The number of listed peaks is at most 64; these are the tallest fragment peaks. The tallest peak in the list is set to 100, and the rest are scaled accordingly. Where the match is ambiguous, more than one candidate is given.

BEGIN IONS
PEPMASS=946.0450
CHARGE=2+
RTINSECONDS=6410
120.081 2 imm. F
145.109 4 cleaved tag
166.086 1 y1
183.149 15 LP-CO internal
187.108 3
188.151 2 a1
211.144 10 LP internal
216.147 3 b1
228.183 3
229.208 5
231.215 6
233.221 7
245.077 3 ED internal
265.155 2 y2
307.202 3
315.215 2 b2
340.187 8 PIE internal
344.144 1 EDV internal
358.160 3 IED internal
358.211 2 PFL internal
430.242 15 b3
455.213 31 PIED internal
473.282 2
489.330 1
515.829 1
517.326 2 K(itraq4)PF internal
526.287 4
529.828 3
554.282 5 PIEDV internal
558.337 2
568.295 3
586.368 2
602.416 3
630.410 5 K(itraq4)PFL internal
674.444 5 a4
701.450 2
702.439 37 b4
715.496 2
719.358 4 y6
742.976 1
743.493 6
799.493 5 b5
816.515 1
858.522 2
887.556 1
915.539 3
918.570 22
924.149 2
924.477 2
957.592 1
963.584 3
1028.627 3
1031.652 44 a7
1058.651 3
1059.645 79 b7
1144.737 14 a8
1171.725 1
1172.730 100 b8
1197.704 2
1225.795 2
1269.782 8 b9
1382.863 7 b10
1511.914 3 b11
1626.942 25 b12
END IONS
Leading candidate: (itraq4)-AVDK(itraq4)PFLLPIEDVF
How sure: 99%
Could also be: none
Mods: an iTRAQ 4-plex tag on the N-terminus and an iTRAQ 4-plex tag on K4 | Molecular formula: C86[13C]6H143N17[15N]2O23 | Theoretical neutral mass: 1890.0746 Da | Matched intensity: 81% | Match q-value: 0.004 | Specificity: one end was not made by the enzyme | Order not shown by the fragments: F6-L7

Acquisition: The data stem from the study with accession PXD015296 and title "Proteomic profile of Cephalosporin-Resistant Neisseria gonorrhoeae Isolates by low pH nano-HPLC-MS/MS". Biological source: Neisseria gonorrhoeae. Conditions of this sample: material: cells; medium: GC agar; time: 20 h growth; extract: whole-cell lysate, tryptic peptides; itraq channels: reference strain ATCC 49226 (114) and three cephalosporin-resistant clinical isolates (115, 116, 117). Peptides were generated by digestion with trypsin. Instrument for these spectra: Q Exactive.